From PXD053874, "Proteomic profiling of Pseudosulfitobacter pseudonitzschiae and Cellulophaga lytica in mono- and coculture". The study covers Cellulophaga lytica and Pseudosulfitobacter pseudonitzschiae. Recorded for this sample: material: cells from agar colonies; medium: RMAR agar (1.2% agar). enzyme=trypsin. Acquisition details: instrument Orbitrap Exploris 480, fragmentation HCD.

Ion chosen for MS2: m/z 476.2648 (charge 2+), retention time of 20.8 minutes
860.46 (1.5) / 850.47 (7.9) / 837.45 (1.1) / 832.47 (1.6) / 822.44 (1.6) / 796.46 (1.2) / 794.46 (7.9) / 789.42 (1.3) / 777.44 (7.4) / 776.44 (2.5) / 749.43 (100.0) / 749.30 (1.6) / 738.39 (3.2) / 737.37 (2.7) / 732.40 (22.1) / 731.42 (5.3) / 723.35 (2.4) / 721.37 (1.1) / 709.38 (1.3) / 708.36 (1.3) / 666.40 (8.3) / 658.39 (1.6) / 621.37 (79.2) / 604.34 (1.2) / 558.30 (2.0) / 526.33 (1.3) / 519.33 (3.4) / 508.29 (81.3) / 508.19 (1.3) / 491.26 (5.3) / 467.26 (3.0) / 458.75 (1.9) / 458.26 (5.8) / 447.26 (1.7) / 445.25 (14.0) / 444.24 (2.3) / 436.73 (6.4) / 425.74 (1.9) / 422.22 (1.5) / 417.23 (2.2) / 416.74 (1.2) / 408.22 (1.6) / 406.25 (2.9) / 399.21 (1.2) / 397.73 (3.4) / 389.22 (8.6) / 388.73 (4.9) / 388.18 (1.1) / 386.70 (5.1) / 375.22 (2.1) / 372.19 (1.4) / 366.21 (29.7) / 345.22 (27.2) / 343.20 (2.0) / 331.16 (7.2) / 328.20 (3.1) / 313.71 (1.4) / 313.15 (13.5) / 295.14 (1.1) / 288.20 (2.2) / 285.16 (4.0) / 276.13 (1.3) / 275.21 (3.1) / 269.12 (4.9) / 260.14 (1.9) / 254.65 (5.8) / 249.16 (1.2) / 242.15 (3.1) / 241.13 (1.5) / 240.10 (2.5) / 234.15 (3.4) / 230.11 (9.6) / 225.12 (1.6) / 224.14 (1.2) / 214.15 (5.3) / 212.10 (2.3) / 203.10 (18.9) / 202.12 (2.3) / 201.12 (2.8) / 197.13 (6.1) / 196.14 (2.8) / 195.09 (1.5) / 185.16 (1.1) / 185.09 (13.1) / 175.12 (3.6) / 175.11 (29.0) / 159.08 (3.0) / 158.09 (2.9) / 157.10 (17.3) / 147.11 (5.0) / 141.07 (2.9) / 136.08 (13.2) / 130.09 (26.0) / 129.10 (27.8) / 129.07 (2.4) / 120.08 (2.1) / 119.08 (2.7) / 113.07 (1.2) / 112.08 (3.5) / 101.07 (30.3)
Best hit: TTQIYGIR, probability 0.90
Calculated monoisotopic mass: 950.5185 Da; Error: -3.7 ppm; Intensity explained: 63%; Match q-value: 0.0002; Protein: RNA methyltransferase, TrmH family, group 3 (Celly_2134, F0REY0); Position in protein: 4-11; Observed mass: 950.515 Da
What each peak is: 749.43 -> y6; 508.29 -> y4; 621.37 -> y5; 101.07 -> imm(Q); 175.11 -> a2; 345.22 -> y3; 732.40 -> y6-NH3; 203.10 -> b2; 313.15 -> b3-H2O; 136.08 -> imm(Y); 185.09 -> b2-H2O; 230.11 -> int(TQ); 850.47 -> y7; 331.16 -> b3; 254.65 -> y4²⁺; 214.15 -> int(QI-CO); 491.26 -> y4-NH3; 328.20 -> y3-NH3; 242.15 -> int(QI); 467.26 -> parent-H2O²⁺; 158.09 -> y1-NH3; 444.24 -> b4; 212.10 -> int(TQ-H2O); 202.12 -> int(TQ-CO); 417.23 -> y7-NH3²⁺; 288.20 -> y2; 375.22 -> y6²⁺; 343.20 -> int(TQI); 425.74 -> y7²⁺; 832.47 -> y7-H2O; 416.74 -> y7-H2O²⁺; 604.34 -> y5-NH3
Likely co-fragmented peptide: GVQFLMKK (2+, m/z 475.78): 147.11 -> y1; 157.10 -> b2; 275.21 -> y2; 285.16 -> b3; 406.25 -> y3; 519.33 -> y4; 666.40 -> y5; 794.46 -> y6